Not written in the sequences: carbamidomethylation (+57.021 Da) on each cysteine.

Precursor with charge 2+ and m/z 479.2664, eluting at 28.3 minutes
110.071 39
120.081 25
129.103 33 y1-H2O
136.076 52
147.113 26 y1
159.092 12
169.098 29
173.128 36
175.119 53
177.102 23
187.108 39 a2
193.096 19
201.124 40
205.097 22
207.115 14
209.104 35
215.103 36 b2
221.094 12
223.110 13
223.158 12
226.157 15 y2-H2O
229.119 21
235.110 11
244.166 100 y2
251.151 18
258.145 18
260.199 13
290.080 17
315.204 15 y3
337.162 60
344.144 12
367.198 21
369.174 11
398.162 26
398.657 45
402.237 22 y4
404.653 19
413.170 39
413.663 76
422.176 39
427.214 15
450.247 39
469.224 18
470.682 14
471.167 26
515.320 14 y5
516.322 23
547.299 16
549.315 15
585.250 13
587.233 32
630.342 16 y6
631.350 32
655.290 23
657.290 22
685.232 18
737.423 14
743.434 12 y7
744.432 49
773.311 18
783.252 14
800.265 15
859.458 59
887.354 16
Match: VDLDISAPK, confident
Mods: none; Elemental formula: C42H72N10O15; Theoretical neutral mass: 956.5179 Da; Precursor error: +0.4 ppm; Explained intensity: 19%; Cleavages seen: 7 of 8; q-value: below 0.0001; From protein: AHNAK nucleoprotein (AHNAK, A0A3Q1NE82); Location: 1027-1035; Measured neutral mass: 956.518 Da

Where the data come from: The sample was prepared from Bos taurus. Sample conditions: strain: Holstein; material: rumen epithelium. The proteins were cleaved with trypsin. Instrument: Q Exactive HF, HCD.